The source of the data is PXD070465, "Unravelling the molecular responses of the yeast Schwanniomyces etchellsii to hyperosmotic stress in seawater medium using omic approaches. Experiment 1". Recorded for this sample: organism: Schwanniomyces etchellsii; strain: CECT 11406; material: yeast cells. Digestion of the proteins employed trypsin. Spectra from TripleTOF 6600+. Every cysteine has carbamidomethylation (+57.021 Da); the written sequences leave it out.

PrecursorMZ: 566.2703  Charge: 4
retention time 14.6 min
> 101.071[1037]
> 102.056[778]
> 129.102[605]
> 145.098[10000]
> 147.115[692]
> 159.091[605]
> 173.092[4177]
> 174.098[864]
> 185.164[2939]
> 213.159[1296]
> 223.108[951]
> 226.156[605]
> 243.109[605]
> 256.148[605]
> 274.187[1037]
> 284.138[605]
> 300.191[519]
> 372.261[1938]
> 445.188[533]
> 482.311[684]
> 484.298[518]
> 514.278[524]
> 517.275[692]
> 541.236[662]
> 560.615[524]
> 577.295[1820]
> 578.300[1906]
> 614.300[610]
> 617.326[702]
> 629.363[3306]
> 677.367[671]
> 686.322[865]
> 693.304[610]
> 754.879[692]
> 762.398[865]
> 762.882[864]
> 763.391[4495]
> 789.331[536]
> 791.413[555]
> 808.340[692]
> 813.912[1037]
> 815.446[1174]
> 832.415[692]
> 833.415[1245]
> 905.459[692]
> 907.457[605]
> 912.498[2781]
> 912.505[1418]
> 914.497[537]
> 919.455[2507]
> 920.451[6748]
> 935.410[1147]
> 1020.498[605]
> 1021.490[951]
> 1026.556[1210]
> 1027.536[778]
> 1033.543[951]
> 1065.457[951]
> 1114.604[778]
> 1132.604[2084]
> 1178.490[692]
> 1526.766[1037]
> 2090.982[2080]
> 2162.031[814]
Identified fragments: 101.071 (Q immonium); 102.056 (E immonium); 129.102 (y1-H2O); 145.098 (a2); 147.115 (y1); 159.091 (W immonium); 173.092 (b2); 226.156 (internal PK); 243.109 (internal NQ); 372.261 (y3); 445.188 (internal SYGH); 482.311 (y4-H2O); 578.300 (y9^2); 629.363 (y5); 808.340 (b14-H2O^2); 815.446 (y6); 912.498 (y7); 920.451 (y15^2); 1026.556 (y8)
Candidate: TASYGHFTNQENPWEQPKK 99%
Theoretical neutral mass: 2261.0501 Da
Precursor mass error: +0.9 ppm
Matched intensity: 46%
Cleavages seen: 9 of 18
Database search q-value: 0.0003